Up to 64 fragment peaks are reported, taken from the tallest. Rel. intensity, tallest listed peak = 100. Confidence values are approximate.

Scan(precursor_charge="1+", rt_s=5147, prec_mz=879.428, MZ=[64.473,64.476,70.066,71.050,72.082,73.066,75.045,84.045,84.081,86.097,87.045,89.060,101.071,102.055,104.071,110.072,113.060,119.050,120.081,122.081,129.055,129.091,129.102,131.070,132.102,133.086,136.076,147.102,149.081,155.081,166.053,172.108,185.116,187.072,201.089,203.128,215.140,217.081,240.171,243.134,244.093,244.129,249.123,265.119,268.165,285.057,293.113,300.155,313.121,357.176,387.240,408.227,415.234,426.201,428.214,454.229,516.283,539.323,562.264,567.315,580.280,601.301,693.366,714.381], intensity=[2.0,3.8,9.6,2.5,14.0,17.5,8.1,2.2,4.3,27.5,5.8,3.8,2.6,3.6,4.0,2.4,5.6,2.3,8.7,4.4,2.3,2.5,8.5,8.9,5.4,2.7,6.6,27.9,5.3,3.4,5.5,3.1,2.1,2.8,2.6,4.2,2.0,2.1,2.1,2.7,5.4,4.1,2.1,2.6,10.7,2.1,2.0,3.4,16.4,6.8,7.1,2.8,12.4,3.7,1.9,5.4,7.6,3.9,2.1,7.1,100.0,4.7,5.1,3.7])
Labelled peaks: y5 at 580.280; imm(L/I) at 86.097; y2 at 313.121; int(PGLF) at 415.234; int(IPG) at 268.165; imm(P) at 70.066; imm(F) at 120.081; y5-CH4SO at 516.283; b6 at 567.315; y1 at 166.053; b5 at 454.229; y6 at 693.366; y3 at 426.201; b7 at 714.381; imm(E) at 102.055; int(PG) at 155.081; b3 at 300.155; b2 at 187.072; int(EI) at 243.134; imm(E-H2O) at 84.045; y2-CH4SO at 249.123; int(EI-CO) at 215.140
Best match: GEIPGLFM(ox)
ID confidence: secure
Mods: oxidation on M8 | Chemical formula: C40H62N8O12S | Intensity explained: 53% | From protein: Dynein axonemal heavy chain 17 (DNAH17, Q9UFH2) | Protein positions: 2879-2886 | Precursor neutral mass: 878.421 Da

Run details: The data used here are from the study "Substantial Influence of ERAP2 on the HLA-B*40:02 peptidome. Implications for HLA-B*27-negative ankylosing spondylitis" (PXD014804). The biological source of the sample is Homo sapiens. The sample: strain: HMy2.C1R transfected with HLA-B*40:02; material: B lymphoblastoid cells; extract: HLA class I-bound peptides (W6/32 immunoaffinity, acid elution). Measurement was carried out with no protease digestion. Instrument used: Q Exactive. Fragmentation used: HCD.